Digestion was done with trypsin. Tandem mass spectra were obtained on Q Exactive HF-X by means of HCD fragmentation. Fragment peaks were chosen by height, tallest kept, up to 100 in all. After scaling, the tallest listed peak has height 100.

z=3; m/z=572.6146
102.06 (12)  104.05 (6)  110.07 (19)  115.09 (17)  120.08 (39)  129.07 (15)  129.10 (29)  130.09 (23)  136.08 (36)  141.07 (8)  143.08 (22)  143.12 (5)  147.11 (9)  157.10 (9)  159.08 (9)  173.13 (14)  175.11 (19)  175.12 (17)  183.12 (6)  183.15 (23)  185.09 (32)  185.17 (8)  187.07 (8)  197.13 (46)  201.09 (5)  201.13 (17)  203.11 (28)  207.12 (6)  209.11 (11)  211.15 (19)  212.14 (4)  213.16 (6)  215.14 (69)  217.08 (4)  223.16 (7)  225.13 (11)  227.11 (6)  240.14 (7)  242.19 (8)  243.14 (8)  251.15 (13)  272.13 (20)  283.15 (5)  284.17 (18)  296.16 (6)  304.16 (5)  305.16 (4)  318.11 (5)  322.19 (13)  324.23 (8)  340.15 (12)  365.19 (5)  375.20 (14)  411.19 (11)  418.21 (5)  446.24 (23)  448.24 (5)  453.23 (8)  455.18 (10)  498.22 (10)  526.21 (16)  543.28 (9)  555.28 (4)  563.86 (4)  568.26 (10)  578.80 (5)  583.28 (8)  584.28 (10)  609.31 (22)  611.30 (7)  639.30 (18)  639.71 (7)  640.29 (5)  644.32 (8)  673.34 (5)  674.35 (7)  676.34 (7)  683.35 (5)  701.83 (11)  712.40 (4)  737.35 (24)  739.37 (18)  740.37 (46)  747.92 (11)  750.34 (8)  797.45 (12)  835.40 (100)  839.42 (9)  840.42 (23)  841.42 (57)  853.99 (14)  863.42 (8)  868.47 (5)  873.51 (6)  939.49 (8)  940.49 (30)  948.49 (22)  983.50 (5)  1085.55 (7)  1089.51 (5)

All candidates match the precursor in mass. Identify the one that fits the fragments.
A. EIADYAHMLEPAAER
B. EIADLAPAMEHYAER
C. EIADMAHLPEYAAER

C - EIADMAHLPEYAAER. b and y ions with a match: 9 for A, 7 for B and 14 for C.

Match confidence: 0.99
Fragment annotation:
102.06	a1
104.05	immonium M
110.07	immonium H
136.08	immonium Y
175.12	y1
215.14	a2
225.13	b2-18
243.14	b2
272.13	int AAE
296.16	b3-18
304.16	y2
318.11	int ADM
322.19	int AHL
340.15	int MAH
375.20	y3
411.19	b4-18
418.21	y7^2
446.24	y4
453.23	int MAHL
455.18	int DMAH
543.28	y9^2
578.80	y10^2
609.31	y5
644.32	y11^2
701.83	y12^2
737.35	y13^2
750.34	b7-18
835.40	y7
863.42	b8-18
948.49	y8
1085.55	y9
1089.51	b10-18